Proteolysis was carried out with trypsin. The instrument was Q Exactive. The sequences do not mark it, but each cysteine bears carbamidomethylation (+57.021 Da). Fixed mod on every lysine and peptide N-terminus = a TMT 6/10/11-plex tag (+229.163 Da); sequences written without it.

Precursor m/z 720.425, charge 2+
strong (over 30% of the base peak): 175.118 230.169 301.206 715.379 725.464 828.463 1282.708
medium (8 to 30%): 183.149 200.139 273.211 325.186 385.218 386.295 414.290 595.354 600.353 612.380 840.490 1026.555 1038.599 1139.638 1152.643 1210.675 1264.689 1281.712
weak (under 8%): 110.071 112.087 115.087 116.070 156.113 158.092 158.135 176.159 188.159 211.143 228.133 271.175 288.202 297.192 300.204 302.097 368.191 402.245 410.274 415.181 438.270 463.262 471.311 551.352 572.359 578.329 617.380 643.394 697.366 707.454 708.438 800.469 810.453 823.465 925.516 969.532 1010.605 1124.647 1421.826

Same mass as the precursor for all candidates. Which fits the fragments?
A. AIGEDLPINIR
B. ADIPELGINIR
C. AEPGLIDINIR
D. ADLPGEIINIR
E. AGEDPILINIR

It is A, AIGEDLPINIR.

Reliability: high
Identified fragments: 725.464 = y6, 715.379 = b5, 828.463 = b6, 301.206 = b1, 230.169 = cleaved tag, 175.118 = y1, 1026.555 = y9, 273.211 = a1, 1139.638 = y10, 414.290 = b2, 612.380 = y5, 325.186 = internal PIN, 840.490 = y7, 385.218 = y3-NH3, 600.353 = b4, 386.295 = a2, 595.354 = y5-NH3, 1152.643 = b9, 200.139 = internal IN-CO, 183.149 = internal LP-CO, 1038.599 = b8, 288.202 = y2, 438.270 = internal LPIN, 228.133 = internal IN, 211.143 = internal LP, 471.311 = b3, 925.516 = b7, 271.175 = y2-NH3, 708.438 = y6-NH3, 800.469 = a6, 158.092 = y1-NH3, 402.245 = y3, 572.359 = a4, 969.532 = y8, 112.087 = imm(R-NH3), 415.181 = internal IGED, 1010.605 = a8, 810.453 = b6-H2O, 1124.647 = a9, 302.097 = internal GED, 823.465 = y7-NH3, 697.366 = b5-H2O